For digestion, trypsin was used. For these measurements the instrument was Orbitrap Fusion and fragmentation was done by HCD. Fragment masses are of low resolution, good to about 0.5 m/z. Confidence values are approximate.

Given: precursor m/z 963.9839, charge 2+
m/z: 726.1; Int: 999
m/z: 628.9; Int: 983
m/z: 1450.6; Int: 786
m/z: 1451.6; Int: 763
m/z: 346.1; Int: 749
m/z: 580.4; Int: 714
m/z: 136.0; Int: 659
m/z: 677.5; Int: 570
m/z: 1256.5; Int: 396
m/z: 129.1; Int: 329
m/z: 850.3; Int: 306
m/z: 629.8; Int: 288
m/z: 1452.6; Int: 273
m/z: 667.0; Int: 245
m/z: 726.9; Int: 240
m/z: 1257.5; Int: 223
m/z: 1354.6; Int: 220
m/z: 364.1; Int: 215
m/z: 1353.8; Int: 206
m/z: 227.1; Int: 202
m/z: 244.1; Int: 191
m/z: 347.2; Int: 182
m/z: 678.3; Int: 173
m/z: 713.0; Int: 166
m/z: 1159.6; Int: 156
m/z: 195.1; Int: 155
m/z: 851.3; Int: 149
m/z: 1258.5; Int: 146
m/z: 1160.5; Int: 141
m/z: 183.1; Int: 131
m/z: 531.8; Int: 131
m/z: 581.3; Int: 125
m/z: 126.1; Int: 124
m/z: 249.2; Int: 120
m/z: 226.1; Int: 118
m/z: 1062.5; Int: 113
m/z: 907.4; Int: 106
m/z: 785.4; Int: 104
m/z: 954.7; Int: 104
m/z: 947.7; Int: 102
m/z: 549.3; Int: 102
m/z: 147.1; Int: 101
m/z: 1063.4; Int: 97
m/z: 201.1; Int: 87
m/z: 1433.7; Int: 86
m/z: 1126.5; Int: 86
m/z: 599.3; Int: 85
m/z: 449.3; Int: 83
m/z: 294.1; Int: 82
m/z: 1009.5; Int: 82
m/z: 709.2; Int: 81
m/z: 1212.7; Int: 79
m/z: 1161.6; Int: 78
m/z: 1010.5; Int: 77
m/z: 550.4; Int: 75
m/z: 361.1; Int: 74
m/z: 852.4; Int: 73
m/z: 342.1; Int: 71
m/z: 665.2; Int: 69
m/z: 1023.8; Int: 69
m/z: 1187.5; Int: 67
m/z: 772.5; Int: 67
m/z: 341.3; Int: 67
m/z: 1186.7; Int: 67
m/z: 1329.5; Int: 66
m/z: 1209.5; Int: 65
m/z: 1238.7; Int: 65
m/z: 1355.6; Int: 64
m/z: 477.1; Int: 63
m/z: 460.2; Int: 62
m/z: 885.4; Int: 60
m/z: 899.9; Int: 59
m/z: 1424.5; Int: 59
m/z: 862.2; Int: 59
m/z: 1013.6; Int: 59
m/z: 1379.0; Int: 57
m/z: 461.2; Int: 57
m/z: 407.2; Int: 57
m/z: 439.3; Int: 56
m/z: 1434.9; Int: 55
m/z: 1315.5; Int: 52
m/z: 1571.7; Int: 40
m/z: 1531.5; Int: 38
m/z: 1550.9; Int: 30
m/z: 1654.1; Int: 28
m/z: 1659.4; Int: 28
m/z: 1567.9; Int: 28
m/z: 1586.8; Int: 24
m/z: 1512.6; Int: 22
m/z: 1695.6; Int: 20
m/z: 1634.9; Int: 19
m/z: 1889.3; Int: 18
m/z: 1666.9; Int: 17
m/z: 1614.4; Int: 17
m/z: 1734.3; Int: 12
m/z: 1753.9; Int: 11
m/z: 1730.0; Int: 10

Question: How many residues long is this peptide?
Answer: Number of residues: 17.

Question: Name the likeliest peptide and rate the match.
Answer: VTYIPPPPPDGEDNIFR (prob. 98%)

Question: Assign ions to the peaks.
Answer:
136.0 → imm Y
183.1 → b2-H2O
201.1 → b2
346.1 → b3-H2O
364.1 → b3
449.3 → a4
477.1 → b4
531.8 → y9 2+
549.3 → y4
580.4 → y10 2+
628.9 → y11 2+
677.5 → y12 2+
726.1 → y13 2+
850.3 → y7
851.3 → y7 isotope
954.7 → parent-H2O 2+
1062.5 → y9
1063.4 → y9 isotope
1159.6 → y10
1160.5 → y10 isotope
1256.5 → y11
1257.5 → y11 isotope
1353.8 → y12
1354.6 → y12 isotope
1433.7 → y13-NH3
1434.9 → y13-NH3 isotope
1450.6 → y13
1451.6 → y13 isotope

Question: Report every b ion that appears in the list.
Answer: b2, b3 and b4.

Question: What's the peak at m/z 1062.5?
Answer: That peak, m/z 1062.5, is y9: the last 9 residues (PDGEDNIFR), charge 1+.